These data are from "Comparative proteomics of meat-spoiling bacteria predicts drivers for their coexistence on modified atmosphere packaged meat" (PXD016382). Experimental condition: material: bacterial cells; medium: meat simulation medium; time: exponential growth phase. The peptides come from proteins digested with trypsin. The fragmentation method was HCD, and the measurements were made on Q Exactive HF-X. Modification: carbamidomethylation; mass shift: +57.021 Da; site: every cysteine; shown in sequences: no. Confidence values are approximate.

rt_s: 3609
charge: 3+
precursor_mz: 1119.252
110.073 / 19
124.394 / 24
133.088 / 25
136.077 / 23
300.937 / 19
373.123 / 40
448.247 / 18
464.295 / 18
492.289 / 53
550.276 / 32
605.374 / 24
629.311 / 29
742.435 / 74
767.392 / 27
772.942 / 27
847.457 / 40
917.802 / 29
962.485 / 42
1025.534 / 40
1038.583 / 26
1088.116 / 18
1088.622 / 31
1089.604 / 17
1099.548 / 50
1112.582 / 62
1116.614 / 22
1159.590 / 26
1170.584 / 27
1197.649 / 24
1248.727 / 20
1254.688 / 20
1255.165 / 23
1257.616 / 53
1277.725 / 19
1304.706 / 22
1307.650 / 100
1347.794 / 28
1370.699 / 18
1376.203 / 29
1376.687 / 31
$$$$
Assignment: (-17.03)-QAVPLIHPQAPLVGTGMEYISAHDSGAALICR
Confidence: 90%
Competing matches: none
PTMs: cyclisation to pyroglutamate on the N-terminus
Chemical formula: C148H235N41O44S2
Calculated mass: 3354.6853 Da
Cleavages seen: 14 of 31
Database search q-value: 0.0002
Protein: DNA-directed RNA polymerase subunit beta (rpoB, A0AAW9JRT0)
Taxon: Carnobacterium maltaromaticum
Stretches of unproven order: Q1-V3, P4-L5, P8-A10, P11-L12, G14-E18, S25-R32
Labelled peaks:
imm. H: 110.073
imm. Y: 136.077
a5+: 464.295
b5+: 492.289
y10++: 550.276
b6+: 605.374
y12++: 629.311
b7+: 742.435
y14++: 767.392
b16-H2O++: 772.942
y8+: 847.457
y9+: 962.485
y29+++: 1025.534
b10+: 1038.583
y10+: 1099.548
y22++: 1159.590
y11+: 1170.584
b12+: 1248.727
y12+: 1257.616
y25++: 1307.650
b13+: 1347.794
y13+: 1370.699